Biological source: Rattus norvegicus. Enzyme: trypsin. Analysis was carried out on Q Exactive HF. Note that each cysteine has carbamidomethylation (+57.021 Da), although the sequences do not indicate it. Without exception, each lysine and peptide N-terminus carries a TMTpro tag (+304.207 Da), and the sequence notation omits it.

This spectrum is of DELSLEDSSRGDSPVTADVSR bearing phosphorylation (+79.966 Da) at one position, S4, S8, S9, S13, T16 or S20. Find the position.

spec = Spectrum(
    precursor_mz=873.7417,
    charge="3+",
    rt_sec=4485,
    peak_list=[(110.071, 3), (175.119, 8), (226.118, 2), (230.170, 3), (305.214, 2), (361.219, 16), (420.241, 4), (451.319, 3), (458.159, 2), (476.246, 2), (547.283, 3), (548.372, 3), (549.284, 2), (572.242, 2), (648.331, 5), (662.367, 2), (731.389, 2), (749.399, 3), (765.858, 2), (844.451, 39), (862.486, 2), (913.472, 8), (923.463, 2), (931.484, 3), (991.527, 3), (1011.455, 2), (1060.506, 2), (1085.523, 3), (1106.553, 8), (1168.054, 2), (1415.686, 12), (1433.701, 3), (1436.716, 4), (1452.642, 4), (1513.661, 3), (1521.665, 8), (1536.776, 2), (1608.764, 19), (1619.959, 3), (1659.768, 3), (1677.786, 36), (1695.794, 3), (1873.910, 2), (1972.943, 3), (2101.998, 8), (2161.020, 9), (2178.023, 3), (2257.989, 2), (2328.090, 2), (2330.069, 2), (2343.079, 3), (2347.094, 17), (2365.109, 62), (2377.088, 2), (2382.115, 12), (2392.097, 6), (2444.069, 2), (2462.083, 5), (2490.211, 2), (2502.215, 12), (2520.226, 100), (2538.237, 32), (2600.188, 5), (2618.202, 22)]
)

S13, not T16, is consistent with y6 at 648.331 and y8 at 844.451. Modification at S13 explains y9 at 1011.455, b10 at 1436.716 and b12 at 1608.764; modification at S9 does not. S13 accounts for y9 at 1011.455, b10 at 1436.716 and b12 at 1608.764, which S8 cannot do. The site is S13, that is, DELSLEDSSRGDS[+79.9663]PVTADVSR.

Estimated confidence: 0.99
Ion assignments:
y1	175.12
intact tag	305.21
y3	361.22
b1	420.24
y4	476.25
y5	547.28
b2	549.28
y6	648.33
b3	662.37
b4-H2O	731.39
b4	749.40
y15-H3PO4 2+	765.86
y8	844.45
b5	862.49
y9-H3PO4	913.47
b6	991.53
y9	1011.46
y11-H3PO4	1085.52
b7	1106.55
y14-H3PO4	1415.69
b10	1436.72
y14	1513.66
b12	1608.76
y16-H3PO4	1659.77
b13-H3PO4	1677.79
b15-H3PO4	1873.91
y19-H3PO4	1972.94
y20-H3PO4	2102.00
b18-H3PO4	2161.02